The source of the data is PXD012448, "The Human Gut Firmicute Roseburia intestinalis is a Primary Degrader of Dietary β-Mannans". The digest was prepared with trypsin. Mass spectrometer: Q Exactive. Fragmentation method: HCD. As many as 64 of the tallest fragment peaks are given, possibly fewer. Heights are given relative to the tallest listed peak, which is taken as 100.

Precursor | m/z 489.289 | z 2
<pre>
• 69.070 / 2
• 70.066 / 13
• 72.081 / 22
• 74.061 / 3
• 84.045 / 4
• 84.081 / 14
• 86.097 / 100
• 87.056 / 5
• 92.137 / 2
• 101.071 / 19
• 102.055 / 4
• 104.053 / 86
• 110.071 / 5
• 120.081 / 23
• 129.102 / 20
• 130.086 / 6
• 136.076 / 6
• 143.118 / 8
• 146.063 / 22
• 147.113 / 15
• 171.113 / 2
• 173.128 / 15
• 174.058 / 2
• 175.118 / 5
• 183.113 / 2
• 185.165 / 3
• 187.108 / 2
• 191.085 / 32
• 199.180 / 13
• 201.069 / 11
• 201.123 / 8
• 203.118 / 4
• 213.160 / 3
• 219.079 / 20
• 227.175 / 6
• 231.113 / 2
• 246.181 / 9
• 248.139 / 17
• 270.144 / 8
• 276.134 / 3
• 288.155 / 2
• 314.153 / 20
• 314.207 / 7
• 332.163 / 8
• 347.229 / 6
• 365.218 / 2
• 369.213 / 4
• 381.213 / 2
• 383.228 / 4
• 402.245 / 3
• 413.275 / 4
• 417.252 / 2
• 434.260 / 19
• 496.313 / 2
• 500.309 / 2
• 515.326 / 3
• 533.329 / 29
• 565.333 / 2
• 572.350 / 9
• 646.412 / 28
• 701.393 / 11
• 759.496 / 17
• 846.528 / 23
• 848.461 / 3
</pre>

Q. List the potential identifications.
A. MSLIVSTVK - almost certain

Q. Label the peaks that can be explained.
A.
imm(V): 72.081
imm(T): 74.061
imm(K-NH3): 84.081
imm(L/I): 86.097
imm(M): 104.053
y1-H2O: 129.102
y1-NH3: 130.086
y1: 147.113
int. SL-CO: 173.128
int. SL-H2O: 183.113
int. IV-CO: 185.165
int. VS: 187.108
a2: 191.085
int. LI-CO: 199.180
b2-H2O: 201.069
int. SL: 201.123
int. IV: 213.160
b2: 219.079
int. LI: 227.175
y2: 246.181
int. VST-H2O: 270.144
int. VST: 288.155
b3-H2O: 314.153
int. SLI: 314.207
b3: 332.163
y3: 347.229
int. SLIV: 413.275
y4: 434.260
y5: 533.329
y6: 646.412
y7: 759.496
y8: 846.528

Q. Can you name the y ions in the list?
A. y1, y2, y3, y4, y5, y6, y7 and y8.

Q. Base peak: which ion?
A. m/z 86.097 is identified as imm(L/I), representing the immonium ion of leucine or isoleucine.

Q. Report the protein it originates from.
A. Beta-glucosidase (bglA, A0AAQ2Z6L0), residues 760 to 768; it is shared, with other genes numbering 1.

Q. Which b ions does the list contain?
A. b2 and b3.